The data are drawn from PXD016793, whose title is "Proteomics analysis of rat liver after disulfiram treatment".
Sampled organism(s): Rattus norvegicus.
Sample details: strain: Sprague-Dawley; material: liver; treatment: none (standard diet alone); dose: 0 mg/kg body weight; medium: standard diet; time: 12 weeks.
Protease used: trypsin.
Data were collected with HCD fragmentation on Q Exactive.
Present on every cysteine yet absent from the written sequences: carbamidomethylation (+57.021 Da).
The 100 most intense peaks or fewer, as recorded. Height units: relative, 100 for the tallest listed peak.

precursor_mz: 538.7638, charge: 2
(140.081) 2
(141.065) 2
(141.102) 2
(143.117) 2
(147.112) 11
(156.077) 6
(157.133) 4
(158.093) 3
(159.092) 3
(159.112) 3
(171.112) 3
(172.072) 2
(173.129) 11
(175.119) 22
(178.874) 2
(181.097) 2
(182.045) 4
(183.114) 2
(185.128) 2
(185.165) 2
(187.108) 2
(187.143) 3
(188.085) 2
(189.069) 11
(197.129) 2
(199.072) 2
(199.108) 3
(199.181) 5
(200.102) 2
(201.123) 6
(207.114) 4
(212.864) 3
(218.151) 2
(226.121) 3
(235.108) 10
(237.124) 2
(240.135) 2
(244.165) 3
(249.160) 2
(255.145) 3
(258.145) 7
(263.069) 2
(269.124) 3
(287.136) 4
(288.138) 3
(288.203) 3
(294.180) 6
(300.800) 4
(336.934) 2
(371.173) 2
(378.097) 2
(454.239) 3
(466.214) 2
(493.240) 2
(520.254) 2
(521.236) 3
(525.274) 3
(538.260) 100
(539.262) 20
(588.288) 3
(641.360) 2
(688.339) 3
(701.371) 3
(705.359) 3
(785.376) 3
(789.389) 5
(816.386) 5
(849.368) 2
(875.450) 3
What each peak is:
ion	m/z
y1	156.077
b2	189.069
y2	255.145
b4-H2O	371.173
y4	454.239
y5	525.274
y6	688.339
y7	789.389
First choice: MGVTYAAQVH
Probability: 90%
Other contenders: -
Mods: none
Calculated mass: 1075.5121 Da
Precursor mass error: +0.9 ppm
Intensity explained: 10%
Bond coverage: 7 of 9
Protein: Sarcosine dehydrogenase, mitochondrial (Sardh, Q64380)
Protein's organism: Rattus norvegicus
Neutral mass: 1075.513 Da
Termini: one end was not made by the enzyme
Residues the ladder does not order: M1-G2, A7-Q8